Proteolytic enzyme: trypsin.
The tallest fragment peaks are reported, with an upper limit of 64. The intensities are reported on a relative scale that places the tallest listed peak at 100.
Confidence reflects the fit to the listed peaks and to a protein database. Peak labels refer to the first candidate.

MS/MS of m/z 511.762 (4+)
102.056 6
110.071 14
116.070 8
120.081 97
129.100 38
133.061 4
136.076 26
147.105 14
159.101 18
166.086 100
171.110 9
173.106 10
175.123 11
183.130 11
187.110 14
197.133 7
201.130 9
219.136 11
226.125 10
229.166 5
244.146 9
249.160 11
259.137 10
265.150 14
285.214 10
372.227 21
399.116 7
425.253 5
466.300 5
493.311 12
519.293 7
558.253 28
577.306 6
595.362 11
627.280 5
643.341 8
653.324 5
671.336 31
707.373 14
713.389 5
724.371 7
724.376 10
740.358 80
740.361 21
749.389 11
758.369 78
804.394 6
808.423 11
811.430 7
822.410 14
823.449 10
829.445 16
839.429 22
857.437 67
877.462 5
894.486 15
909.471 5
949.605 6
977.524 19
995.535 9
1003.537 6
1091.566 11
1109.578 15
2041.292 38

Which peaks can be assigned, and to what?
110.071 is immonium H, 120.081 is immonium F, 372.227 is y(3), 519.293 is y(4), 577.306 is b(5), 707.373 is y(6), 724.376 is b(6), 804.394 is y(7)-18, 822.410 is y(7), 823.449 is b(7), 877.462 is b(8)-17, 894.486 is b(8), 977.524 is b(9)-18, 995.535 is b(9), 1091.566 is b(10)-18, 1109.578 is b(10)

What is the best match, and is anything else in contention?
1. KPDVHFVATNIDSTFPQK 90%

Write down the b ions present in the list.
b5, b6, b7, b8, b9 and b10.

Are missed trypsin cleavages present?
None were missed.

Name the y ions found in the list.
y3, y4, y6 and y7.